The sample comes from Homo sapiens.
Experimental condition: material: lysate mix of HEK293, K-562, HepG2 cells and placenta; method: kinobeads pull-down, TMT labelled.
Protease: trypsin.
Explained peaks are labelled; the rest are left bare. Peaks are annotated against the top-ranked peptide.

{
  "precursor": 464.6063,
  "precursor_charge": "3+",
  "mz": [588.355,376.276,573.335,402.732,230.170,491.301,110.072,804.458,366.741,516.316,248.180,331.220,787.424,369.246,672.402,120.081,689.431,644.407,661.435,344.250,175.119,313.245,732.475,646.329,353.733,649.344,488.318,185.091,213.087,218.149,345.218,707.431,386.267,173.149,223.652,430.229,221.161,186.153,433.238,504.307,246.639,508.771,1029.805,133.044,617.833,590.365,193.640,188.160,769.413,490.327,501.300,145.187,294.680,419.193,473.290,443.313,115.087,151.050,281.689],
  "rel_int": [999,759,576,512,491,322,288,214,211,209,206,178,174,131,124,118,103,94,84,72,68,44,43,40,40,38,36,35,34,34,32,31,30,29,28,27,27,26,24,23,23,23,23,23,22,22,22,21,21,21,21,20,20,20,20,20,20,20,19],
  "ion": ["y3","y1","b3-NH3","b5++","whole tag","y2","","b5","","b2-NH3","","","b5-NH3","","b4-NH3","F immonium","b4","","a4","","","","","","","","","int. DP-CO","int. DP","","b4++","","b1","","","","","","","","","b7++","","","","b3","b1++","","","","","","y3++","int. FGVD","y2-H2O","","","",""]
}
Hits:
1) (tmt)-RFGVDPDK(tmt): 98%
Error: -0.3 ppm
Matched intensity: 71%
Bonds covered: 6 of 7
Order not fixed by the main ion series: F2-G3